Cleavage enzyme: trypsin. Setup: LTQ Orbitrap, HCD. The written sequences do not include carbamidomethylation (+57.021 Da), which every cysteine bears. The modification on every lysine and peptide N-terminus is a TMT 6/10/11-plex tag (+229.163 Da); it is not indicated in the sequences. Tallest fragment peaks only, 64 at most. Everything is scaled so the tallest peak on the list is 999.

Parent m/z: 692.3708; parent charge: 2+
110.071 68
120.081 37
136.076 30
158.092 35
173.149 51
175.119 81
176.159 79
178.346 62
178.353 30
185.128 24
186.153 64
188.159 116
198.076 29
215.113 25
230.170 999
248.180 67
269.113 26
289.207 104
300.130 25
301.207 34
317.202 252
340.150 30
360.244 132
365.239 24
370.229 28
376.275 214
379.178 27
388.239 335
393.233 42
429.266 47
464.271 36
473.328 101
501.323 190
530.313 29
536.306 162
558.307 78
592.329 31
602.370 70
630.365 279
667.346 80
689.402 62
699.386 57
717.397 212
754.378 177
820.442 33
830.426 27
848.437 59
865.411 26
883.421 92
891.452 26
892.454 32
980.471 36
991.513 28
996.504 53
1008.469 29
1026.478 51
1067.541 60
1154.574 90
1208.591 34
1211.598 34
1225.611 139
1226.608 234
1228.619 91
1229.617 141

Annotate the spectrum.
mz,ion
376.275,y1
536.306,y2
667.346,y3
754.378,y4
883.421,y5
996.504,y6
1067.541,y7
317.202,b1
388.239,b2
501.323,b3
630.365,b4
717.397,b5
848.437,b6
1008.469,b7
865.411,y5-H2O
370.229,b2-H2O
699.386,b5-H2O
830.426,b6-H2O
289.207,a1
360.244,a2
473.328,a3
602.370,a4
689.402,a5
820.442,a6
980.471,a7
185.128,int(AL)
230.170,intact tag

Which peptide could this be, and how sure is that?
SALESMCK (high, 99%)

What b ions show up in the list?
b1, b2, b3, b4, b5, b6 and b7.

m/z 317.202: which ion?
The peak at m/z 317.202 belongs to b1, i.e. the first residue (S), charge 1+.

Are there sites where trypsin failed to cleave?
No, none.

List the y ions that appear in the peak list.
y1, y2, y3, y4, y5, y6 and y7.